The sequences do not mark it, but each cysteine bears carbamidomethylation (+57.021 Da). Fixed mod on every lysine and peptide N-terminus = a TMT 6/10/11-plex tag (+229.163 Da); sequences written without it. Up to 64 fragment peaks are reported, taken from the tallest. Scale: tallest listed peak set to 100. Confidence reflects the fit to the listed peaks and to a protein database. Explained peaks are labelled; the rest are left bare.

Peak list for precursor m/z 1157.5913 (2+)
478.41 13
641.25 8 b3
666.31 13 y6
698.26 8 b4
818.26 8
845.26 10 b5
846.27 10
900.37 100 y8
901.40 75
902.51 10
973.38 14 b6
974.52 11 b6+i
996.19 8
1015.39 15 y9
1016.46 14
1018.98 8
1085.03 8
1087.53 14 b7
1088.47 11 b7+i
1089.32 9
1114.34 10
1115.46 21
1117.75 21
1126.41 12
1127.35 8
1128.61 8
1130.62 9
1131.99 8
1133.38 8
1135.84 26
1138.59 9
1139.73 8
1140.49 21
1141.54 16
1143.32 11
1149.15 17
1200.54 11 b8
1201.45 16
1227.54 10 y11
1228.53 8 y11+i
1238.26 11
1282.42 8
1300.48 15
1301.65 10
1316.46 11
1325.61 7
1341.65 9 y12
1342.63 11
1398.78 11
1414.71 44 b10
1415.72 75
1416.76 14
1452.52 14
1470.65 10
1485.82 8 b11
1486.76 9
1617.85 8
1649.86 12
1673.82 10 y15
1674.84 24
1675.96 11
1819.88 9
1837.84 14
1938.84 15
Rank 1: FTYGFQNIVDAYGIGTYR, probability 0.99
PTMs: only the fixed ones | Calculated monoisotopic mass: 2313.1633 Da | Mass error: +2.1 ppm | Share of listed intensity explained: 30% | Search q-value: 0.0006 | Species: Homo sapiens | Neutral mass: 2313.168 Da | Order not fixed by the main ion series: F1-Y3, G13-R18

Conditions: The biological source of the sample is Homo sapiens. Sample conditions: material: cells (streptavidin-enriched proximity-labeled proteins); genotype: doxycycline-inducible AT1R-APEX overexpression; extract: biotin-streptavidin enrichment; method: TMT multiplexed labeling, Orbitrap. Digestion: trypsin. The experiment used CID for fragmentation. The fragment scans are low resolution (about ±0.5 m/z).